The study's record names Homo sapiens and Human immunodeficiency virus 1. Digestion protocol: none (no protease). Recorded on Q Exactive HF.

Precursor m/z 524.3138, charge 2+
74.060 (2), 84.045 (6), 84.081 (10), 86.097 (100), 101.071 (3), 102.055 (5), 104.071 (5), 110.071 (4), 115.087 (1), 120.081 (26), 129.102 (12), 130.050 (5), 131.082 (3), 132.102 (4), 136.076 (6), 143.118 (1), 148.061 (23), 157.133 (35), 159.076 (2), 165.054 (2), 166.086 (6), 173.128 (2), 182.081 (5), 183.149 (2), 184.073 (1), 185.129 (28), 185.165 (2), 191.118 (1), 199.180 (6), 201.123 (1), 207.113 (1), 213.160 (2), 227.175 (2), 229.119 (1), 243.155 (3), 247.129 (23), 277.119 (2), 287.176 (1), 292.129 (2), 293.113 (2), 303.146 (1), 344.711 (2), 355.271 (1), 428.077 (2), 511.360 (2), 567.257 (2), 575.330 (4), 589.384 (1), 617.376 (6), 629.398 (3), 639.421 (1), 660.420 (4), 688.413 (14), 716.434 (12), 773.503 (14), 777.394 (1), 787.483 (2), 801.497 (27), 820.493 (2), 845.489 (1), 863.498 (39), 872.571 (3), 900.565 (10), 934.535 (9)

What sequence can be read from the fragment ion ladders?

The precursor ion (m/z 524.3138, charge 2+) has a neutral mass of 1046.613 Da.

The y-ion series, read from the C-terminus, with a start of 19.018 (water plus a proton):
y1 148.061: +129.043 = E
y2 247.129: +99.068 = V
y 629.398: +382.269 = residues left unassigned
y 716.434: +87.036 = S
y 863.498: +147.064 = F
y 934.535: +71.037 = A
What remains between the final y ion and the whole peptide (MH+)? 113.09 = L/I

b series (read from the N-terminus; start 1.007, a proton):
b2 185.129: +184.122 = a gap that could be A + L/I
b 575.330: +390.201 = residues left unassigned
b 688.413: +113.083 = L/I
b 801.497: +113.084 = L/I
b 900.565: +99.068 = V
Last b -> MH+ - H2O (whole peptide): 129.04 = E

Between the cleavages of b 575.330 and y 629.398, by the precursor mass: 156.10 = R

So the match is LAFSRLIVE, and its mass works out to 1046.612 Da. Telling L from I takes more than these masses.

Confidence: high, 99%
Annotation: 84.045 [imm(E-H2O)], 86.097 [imm(L/I)], 102.055 [imm(E)], 120.081 [imm(F)], 130.050 [y1-H2O], 148.061 [y1], 157.133 [a2], 185.129 [b2], 185.165 [internal-IV-CO], 199.180 [internal-LI-CO], 213.160 [internal-IV], 227.175 [internal-LI], 229.119 [y2-H2O], 247.129 [y2], 344.711 [b6^2+], 575.330 [b5], 629.398 [y5], 660.420 [a6], 688.413 [b6], 716.434 [y6], 773.503 [a7], 801.497 [b7], 845.489 [y7-H2O], 863.498 [y7], 872.571 [a8], 900.565 [b8], 934.535 [y8]